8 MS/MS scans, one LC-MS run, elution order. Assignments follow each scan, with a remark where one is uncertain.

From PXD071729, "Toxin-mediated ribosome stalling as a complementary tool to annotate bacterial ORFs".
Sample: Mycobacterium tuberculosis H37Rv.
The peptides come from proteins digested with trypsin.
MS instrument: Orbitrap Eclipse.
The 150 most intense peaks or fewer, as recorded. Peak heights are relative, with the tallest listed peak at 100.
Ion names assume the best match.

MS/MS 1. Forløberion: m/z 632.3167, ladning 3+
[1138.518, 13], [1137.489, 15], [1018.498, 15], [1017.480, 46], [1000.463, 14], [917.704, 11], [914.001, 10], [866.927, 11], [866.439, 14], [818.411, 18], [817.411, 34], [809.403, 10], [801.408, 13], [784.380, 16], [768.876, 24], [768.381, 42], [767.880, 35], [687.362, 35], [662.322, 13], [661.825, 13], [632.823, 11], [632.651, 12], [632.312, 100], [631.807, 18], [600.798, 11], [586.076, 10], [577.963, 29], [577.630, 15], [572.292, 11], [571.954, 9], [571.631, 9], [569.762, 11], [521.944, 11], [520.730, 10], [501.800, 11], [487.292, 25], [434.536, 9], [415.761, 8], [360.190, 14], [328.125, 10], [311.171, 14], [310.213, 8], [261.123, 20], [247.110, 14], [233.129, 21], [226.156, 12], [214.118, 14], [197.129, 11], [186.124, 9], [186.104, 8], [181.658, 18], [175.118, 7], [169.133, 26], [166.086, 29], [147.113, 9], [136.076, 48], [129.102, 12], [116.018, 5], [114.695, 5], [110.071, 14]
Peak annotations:
147.113  y1 +K
487.292  y4 +PKD
784.380  y6 +HC[Carbamidomethyl]
1000.463  y8 +TD
1137.489  y9 +H
767.880  y13++
817.411  y14++ +V
577.630  y15+++ +P
261.123  b2 +YP
360.190  b3 +V
129.102  y1-H2O
233.129  a2
311.171  internal PVN
110.071  Imm-H
136.076  Imm-Y
577.963  y15+++ isotope
768.381  y13++ isotope
768.876  y13++ 2nd isotope
Proposed peptides:
  YPVNVALHTDHC[Carbamidomethyl]PKDK isolated at M+1, probable, 90%
Calculated monoisotopic mass: 1892.9203 Da
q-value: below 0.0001
Protein's organism: Mycobacterium tuberculosis

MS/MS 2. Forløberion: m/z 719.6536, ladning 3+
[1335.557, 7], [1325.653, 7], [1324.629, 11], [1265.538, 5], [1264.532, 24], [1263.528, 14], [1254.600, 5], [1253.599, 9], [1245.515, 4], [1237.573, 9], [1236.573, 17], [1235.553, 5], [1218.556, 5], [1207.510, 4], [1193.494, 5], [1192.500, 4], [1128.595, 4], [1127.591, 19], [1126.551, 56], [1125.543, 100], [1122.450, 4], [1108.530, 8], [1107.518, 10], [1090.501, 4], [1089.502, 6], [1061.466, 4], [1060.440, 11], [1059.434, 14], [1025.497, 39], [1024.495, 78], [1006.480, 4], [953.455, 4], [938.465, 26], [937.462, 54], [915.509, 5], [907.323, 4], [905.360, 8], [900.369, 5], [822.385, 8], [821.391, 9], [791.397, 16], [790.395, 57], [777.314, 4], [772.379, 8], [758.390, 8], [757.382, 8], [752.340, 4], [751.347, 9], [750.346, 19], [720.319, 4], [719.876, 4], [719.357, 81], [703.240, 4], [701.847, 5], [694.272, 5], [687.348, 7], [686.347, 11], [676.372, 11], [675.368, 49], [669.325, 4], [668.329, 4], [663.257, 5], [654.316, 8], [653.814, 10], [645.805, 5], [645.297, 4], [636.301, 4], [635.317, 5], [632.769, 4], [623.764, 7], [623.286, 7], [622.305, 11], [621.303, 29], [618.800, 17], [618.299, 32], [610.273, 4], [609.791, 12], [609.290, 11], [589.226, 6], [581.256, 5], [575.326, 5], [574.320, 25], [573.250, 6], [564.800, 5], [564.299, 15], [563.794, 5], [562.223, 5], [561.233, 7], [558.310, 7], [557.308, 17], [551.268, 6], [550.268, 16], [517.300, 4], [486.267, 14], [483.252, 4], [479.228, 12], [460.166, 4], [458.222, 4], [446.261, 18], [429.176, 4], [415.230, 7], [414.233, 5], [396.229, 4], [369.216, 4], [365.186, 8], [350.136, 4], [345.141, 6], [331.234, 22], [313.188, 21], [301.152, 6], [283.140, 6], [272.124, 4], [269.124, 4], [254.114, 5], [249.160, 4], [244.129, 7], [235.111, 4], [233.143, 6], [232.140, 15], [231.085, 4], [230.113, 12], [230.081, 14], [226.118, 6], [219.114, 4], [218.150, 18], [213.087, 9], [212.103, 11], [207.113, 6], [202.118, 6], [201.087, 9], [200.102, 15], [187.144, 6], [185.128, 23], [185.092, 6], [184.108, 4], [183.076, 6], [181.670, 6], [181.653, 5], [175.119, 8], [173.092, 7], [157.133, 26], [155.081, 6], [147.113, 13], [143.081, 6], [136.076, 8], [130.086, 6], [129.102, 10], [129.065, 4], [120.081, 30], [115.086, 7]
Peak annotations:
147.113  y1 +K
218.150  y2 +A
365.186  y3 +M[Oxidation]
479.228  y4 +N
550.268  y5 +A
621.303  y6 +A
750.346  y7 +E
143.081  b2 +AA
244.129  b3 +T
1059.434  b10
1263.528  b12 +FG
129.102  y1-H2O
130.086  y1-NH3
415.230  y4-CH4SO
486.267  y5-CH4SO
557.308  y6-CH4SO
686.347  y7-CH4SO
757.382  y8-CH4SO
226.118  b3-H2O
1245.515  b12-H2O
115.086  a2
120.081  Imm-F
136.076  Imm-Y
551.268  y5 isotope
558.310  y6-CH4SO isotope
622.305  y6 isotope
687.348  y7-CH4SO isotope
751.347  y7 isotope
758.390  y8-CH4SO isotope
1060.440  b10 isotope
1264.532  b12 isotope
1265.538  b12 2nd isotope
Proposed peptides:
  AATLYDHGDDFGAAEAANM[Oxidation]AK isolated at M+2, secure, 99%
Calculated monoisotopic mass: 2153.9324 Da
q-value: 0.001
Protein's organism: Mycobacterium tuberculosis

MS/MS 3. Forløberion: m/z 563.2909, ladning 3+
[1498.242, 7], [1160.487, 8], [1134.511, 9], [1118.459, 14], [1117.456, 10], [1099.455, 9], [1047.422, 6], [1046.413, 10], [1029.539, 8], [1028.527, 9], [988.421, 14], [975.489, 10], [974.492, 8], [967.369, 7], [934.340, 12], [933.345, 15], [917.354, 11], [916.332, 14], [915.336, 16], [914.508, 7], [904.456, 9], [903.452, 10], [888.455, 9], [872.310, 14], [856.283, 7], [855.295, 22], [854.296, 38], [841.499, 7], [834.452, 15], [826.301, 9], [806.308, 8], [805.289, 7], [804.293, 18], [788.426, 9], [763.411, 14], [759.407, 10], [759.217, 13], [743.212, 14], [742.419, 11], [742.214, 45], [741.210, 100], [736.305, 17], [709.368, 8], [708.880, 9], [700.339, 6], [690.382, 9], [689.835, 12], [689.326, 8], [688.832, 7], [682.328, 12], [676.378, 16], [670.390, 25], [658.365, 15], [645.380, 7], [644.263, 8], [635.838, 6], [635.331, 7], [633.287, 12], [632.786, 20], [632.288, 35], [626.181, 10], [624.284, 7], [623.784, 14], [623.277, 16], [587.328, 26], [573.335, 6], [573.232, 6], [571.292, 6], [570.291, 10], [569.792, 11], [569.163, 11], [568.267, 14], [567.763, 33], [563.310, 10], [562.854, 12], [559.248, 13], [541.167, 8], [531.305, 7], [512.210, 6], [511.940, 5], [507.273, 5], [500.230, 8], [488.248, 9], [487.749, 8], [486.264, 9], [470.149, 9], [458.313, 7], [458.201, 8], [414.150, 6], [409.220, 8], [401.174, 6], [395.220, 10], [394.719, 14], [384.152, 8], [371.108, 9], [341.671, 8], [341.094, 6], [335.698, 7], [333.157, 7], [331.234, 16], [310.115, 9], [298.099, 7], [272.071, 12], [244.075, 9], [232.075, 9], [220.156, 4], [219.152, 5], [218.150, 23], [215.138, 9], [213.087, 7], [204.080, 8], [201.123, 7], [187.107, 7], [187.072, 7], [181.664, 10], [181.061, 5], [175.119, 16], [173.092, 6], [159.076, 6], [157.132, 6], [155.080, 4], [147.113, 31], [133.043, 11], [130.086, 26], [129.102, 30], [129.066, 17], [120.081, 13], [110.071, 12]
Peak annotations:
175.119  y1 +R
587.328  y5
658.365  y6 +A
759.407  y7 +T
888.455  y8 +E
500.230  b4
700.339  b6 +IS
682.328  b6-H2O
341.671  b6-H2O++
110.071  Imm-H
120.081  Imm-F
Proposed peptides:
  HFTNISVETAGNQIR isolated at M+1, probable, 85%
Calculated monoisotopic mass: 1685.8485 Da
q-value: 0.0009
Protein's organism: Mycobacterium tuberculosis

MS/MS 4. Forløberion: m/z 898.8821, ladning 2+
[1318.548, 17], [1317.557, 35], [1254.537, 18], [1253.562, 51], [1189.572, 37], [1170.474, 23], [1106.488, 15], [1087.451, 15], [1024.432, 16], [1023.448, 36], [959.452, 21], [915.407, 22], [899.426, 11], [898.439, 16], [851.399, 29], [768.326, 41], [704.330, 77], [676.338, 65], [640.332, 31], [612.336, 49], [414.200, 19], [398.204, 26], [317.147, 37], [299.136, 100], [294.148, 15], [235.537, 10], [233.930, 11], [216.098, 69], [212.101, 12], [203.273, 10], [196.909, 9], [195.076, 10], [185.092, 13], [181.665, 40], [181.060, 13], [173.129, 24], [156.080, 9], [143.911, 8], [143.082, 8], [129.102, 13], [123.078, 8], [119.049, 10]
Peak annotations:
768.326  y6
915.407  y7 +F
1087.451  y9 +GD
216.098  b2 +SQ
317.147  b3 +T
129.102  y1-H2O
1317.557  y11-CH4SO
299.136  b3-H2O
398.204  b4-H2O
Proposed peptides:
  SQTVFM[Oxidation]GDFPMM[Dioxidation]TEK, outside chance, 25%
  SQTVFM[Oxidation]GDFPM[Dioxidation]MTEK, outside chance, 15%
These differ only in where the modification sits.

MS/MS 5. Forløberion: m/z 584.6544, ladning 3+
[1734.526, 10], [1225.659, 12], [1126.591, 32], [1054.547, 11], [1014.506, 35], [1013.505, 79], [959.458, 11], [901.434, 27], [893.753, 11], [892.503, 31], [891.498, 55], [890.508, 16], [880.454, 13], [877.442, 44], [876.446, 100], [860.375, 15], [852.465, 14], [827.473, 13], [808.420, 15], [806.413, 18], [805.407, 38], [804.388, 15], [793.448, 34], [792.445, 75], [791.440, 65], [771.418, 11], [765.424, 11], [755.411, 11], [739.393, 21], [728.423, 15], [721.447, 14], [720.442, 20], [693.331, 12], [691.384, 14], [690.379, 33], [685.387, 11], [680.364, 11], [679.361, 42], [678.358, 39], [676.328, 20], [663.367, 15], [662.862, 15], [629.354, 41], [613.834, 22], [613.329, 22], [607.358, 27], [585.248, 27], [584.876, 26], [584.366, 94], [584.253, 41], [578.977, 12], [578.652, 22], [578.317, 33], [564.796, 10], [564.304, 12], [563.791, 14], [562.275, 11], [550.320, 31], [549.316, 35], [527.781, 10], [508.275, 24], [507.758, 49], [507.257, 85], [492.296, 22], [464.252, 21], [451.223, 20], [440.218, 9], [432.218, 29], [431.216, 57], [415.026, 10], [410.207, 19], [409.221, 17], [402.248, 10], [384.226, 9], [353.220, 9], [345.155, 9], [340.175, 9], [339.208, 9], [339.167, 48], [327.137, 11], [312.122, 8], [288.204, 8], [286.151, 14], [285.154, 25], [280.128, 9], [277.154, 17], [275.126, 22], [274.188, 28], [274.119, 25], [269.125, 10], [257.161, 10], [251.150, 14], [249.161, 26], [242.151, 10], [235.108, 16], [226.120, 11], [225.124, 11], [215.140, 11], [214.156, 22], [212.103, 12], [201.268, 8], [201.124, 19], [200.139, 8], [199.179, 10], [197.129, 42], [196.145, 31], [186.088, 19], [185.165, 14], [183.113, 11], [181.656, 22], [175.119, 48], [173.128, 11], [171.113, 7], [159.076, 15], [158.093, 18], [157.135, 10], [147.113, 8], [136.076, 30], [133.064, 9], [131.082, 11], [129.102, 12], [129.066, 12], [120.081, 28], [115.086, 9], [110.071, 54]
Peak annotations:
175.119  y1 +R
274.188  y2 +V
690.379  y6
805.407  y7 +D
876.446  y8 +A
1013.505  y9 +H
507.257  y9++
1126.591  y10 +I
563.791  y10++
1225.659  y11 +V
613.329  y11++
662.862  y12++ +V
755.411  y14++ +NA
242.151  b2 +QL
739.393  b14++
158.093  y1-NH3
257.161  y2-NH3
225.124  b2-NH3
339.167  b3-NH3
409.221  b4-H2O
410.207  b4-NH3
607.358  b6-H2O
720.442  b7-H2O
214.156  a2
578.317  parent-H2O+++
384.226  internal NAVV
110.071  Imm-H
507.758  y9++ isotope
578.652  parent-H2O+++ isotope
613.834  y11++ isotope
663.367  y12++ isotope
691.384  y6 isotope
721.447  b7-H2O isotope
806.413  y7 isotope
877.442  y8 isotope
1014.506  y9 isotope
Proposed peptides:
  QLNAVVIHADSSLEVR isolated at M+1, secure, 99%
Calculated monoisotopic mass: 1749.9373 Da
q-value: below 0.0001
Protein's organism: Mycobacterium tuberculosis

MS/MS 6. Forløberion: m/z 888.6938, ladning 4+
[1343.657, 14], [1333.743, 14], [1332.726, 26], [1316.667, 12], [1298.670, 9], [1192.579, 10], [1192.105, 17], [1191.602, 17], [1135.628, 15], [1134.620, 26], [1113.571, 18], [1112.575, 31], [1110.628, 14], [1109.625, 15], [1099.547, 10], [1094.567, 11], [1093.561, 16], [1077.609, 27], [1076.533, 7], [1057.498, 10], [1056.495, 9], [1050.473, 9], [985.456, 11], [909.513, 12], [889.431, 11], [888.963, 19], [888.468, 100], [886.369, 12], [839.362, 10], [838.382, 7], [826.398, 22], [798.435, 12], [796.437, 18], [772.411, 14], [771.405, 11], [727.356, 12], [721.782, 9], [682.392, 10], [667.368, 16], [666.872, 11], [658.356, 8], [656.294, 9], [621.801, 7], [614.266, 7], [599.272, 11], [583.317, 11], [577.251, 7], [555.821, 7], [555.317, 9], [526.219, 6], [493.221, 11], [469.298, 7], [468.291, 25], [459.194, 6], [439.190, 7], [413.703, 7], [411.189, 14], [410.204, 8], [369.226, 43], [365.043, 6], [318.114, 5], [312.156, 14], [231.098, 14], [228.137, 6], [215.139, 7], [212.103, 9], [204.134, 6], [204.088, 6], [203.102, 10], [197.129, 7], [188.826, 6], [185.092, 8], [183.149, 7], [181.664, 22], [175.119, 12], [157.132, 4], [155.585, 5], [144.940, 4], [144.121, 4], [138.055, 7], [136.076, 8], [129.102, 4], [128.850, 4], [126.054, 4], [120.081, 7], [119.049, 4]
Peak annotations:
175.119  y1 +R
369.226  y3 +PP
468.291  y4 +V
583.317  y5 +D
682.392  y6 +V
796.437  y7 +N
909.513  y8 +L
1077.609  y10 +PA
1134.620  y11 +G
1332.726  y13 +PT
666.872  y13++
772.411  y15++ +PN
231.098  b2 +TE
886.369  b9
985.456  b10 +V
1056.495  b11 +A
658.356  y13-NH3++
203.102  a2
312.156  internal PVD
410.204  internal PSPQ
599.272  internal PVDSEA
469.298  y4 isotope
667.368  y13++ isotope
1057.498  b11 isotope
1135.628  y11 isotope
Proposed peptides:
  TEPVDSEAGVALPSPQNGEQPNPTGPALNVDVPPR isolated at M+2, uncertain, 60%
  TEPVDSEAGVALPSPQN[Deamidated]GEQPNPTGPALNVDVPPR isolated at M+1, outside chance, 25%
Either deamidation, or the instrument picked a heavier isotope.
Protein's organism: Mycobacterium tuberculosis

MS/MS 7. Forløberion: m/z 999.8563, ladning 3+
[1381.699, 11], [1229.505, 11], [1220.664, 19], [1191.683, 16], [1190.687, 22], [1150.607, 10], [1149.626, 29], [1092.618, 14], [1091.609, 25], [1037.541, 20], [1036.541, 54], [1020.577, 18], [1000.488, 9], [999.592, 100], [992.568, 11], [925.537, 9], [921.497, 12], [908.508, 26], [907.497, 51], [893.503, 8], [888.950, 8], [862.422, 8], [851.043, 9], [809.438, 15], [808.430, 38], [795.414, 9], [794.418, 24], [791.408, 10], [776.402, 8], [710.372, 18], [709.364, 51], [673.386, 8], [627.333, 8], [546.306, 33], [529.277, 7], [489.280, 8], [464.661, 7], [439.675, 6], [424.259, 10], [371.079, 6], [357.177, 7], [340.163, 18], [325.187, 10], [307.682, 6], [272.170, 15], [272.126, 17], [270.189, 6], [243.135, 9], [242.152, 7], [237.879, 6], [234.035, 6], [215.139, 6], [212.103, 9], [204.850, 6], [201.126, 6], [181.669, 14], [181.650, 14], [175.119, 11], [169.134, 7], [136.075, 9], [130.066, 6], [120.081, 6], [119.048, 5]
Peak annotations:
175.119  y1 +R
489.280  y4 +SQV
546.306  y5 +G
709.364  y6 +Y
808.430  y7 +V
1036.541  y9 +EV
1149.626  y10 +I
1220.664  y11 +A
794.418  b8
907.497  b9 +L
1020.577  b10 +L
1091.609  b11 +A
1190.687  b12 +V
529.277  y5-NH3
791.408  y7-NH3
776.402  b8-H2O
169.134  a2
212.103  internal PN
215.139  internal IE-CO
243.135  internal IE
340.163  internal PNQ
136.075  Imm-Y
710.372  y6 isotope
809.438  y7 isotope
908.508  b9 isotope
1037.541  y9 isotope
1092.618  b11 isotope
1191.683  b12 isotope
Proposed peptides:
  VPTPDNAVLLAVSPNQC[Carbamidomethyl]AIEVVYGSQVR isolated at M+1, probable, 90%
Calculated monoisotopic mass: 2995.5437 Da
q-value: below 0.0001
Protein's organism: Mycobacterium tuberculosis

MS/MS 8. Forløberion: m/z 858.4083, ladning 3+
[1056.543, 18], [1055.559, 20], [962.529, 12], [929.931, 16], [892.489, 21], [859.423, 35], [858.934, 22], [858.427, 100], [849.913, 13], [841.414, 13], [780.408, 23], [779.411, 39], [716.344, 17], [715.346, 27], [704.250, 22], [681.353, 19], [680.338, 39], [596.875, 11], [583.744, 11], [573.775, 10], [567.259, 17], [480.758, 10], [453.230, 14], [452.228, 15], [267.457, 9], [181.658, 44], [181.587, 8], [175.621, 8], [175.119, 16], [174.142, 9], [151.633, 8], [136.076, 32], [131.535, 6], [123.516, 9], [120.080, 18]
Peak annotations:
175.119  y1 +R
452.228  y3 +NY
567.259  y4 +D
680.338  y5 +I
779.411  y6 +V
892.489  y7 +L
1055.559  y8 +Y
715.346  b8
120.080  Imm-F
136.076  Imm-Y
716.344  b8 isotope
780.408  y6 isotope
Proposed peptides:
  FGGEAGPVPDDGFGDVYLVIDNYR isolated at M+1, probable, 90%
Calculated monoisotopic mass: 2571.1918 Da
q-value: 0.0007
Protein's organism: Mycobacterium tuberculosis